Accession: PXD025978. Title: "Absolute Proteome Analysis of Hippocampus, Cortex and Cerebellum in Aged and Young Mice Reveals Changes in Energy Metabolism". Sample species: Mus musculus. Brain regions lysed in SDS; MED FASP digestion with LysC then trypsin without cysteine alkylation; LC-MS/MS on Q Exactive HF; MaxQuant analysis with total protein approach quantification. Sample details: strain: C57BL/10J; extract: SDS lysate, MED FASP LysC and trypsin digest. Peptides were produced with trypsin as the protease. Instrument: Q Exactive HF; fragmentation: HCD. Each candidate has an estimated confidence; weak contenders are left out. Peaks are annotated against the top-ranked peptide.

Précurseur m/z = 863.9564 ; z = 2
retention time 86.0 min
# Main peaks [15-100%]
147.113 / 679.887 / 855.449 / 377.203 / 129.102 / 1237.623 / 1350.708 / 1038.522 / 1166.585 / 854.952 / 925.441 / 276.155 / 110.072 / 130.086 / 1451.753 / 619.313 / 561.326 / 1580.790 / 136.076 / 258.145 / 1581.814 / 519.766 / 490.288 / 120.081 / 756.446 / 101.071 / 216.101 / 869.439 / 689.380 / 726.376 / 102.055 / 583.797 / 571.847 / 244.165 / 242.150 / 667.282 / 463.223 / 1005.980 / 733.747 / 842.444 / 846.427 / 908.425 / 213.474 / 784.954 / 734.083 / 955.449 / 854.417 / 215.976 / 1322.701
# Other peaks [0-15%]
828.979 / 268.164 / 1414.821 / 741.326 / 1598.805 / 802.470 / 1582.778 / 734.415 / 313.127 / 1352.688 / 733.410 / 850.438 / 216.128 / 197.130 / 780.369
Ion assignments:
mz,ion
147.113,y1 +K
276.155,y2 +E
377.203,y3 +T
490.288,y4 +L
561.326,y5 +A
689.380,y6 +Q
802.470,y7 +L
571.847,y10^2 +RLA
679.887,y12^2 +SE
741.326,b7
925.441,b9 +LA
463.223,b9^2
1038.522,b10 +L
519.766,b10^2
1166.585,b11 +Q
583.797,b11^2
1237.623,b12 +A
619.313,b12^2
1350.708,b13 +L
1451.753,b14 +T
726.376,b14^2
1580.790,b15 +E
129.102,y1-H2O
130.086,y1-NH3
258.145,y2-H2O
854.952,precursor-H2O^2
855.449,precursor-NH3^2
242.150,int. LQ
101.071,Q immonium
102.055,E immonium
Best candidate: [-17.0265]-QAADSERLALQALTEK (very strong, 99%)
Modified residues: cyclisation to pyroglutamate on the N-terminus
Matched intensity: 70%
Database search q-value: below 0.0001
Species: Mus musculus
Measured neutral mass: 1725.898 Da
Order not shown by the fragments: Q1-D4, S5-E6, L8-A9